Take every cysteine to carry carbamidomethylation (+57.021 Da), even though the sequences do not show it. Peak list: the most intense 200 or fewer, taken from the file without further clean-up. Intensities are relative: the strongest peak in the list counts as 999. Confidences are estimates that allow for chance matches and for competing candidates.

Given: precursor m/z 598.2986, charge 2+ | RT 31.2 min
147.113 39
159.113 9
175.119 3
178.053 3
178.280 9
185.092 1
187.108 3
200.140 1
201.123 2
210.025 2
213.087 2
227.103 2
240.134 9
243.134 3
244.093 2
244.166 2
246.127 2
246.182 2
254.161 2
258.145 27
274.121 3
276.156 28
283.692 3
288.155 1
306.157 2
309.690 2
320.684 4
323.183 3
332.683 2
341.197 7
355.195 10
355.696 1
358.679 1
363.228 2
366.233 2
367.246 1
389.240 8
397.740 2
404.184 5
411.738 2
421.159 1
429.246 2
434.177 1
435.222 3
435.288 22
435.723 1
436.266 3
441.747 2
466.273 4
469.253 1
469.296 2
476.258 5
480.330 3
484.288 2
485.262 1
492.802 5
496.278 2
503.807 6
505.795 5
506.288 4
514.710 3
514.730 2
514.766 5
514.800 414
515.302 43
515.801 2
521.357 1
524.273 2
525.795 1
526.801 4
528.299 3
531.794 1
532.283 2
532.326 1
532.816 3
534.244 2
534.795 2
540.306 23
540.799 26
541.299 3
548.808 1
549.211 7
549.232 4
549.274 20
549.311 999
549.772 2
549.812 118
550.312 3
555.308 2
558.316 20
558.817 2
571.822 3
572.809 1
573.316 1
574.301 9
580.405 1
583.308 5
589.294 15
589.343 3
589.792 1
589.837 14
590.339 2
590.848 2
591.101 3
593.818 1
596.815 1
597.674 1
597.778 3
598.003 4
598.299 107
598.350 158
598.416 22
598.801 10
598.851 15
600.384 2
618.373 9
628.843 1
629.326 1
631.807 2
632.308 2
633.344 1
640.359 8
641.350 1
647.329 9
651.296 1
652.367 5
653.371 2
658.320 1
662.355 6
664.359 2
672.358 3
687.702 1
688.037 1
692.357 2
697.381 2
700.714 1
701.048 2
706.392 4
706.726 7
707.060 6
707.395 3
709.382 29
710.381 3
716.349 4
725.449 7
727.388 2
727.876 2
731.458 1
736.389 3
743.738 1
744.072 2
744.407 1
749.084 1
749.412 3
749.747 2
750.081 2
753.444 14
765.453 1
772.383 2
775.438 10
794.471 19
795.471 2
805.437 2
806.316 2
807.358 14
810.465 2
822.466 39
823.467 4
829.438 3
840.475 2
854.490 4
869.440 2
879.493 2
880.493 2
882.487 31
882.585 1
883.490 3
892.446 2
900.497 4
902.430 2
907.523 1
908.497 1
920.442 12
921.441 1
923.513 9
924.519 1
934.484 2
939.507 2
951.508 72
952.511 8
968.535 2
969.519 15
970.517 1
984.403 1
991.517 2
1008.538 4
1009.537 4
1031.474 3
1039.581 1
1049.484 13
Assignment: S[Phospho]PRLLCIEK
Confidence: 0.99
Modified residues: phosphorylation on S1
Formula: C48H87N14O17PS
Neutral mass: 1194.583 Da
Stretches of unproven order: none
Labelled peaks: 147.113 is y1+, 276.156 is y2+, 389.240 is y3+, 549.274 is y4+, 662.355 is y5+, 775.438 is y6+, 466.273 is y7++, 514.800 is y8++, 421.159 is b3+, 534.244 is b4+, 647.329 is b5+, 807.358 is b6+, 404.184 is b6++, 920.442 is b7+, 1049.484 is b8+, 258.145 is y2-H2O+, 505.795 is y8-H2O++, 506.288 is y8-NH3++, 323.183 is b3-H3PO4+, 436.266 is b4-H3PO4+, 709.382 is b6-H3PO4+, 355.195 is b6-H3PO4++, 822.466 is b7-H3PO4+, 902.430 is b7-H2O+, 411.738 is b7-H3PO4++, 951.508 is b8-H3PO4+, 1031.474 is b8-H2O+, 476.258 is b8-H3PO4++, 892.446 is a7+, 549.311 is precursor-H3PO4++, 589.294 is precursor-H2O++, 598.299 is precursor++, 243.134 is internal IE, 246.127 is internal LC-CO, 254.161 is internal PR, 274.121 is internal LC, 367.246 is internal PRL, 480.330 is internal PRLL, 640.359 is internal PRLLC, 753.444 is internal PRLLCI, 355.696 is b6-H3PO4++ iso1, 515.302 is y8++ iso1, 515.801 is y8++ iso2, 549.812 is precursor-H3PO4++ iso1, 550.312 is precursor-H3PO4++ iso2, 589.792 is precursor-H2O++ iso1, 598.801 is precursor++ iso1, 710.381 is b6-H3PO4+ iso1, 823.467 is b7-H3PO4+ iso1, 921.441 is b7+ iso1, 952.511 is b8-H3PO4+ iso1

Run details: The study's record names Homo sapiens and Mus musculus. Conditions of this sample: genotype: JMJD5 catalytically dead mutant. Proteins were proteolysed with trypsin. Fragmentation was carried out by HCD, with Orbitrap Fusion Lumos as the instrument.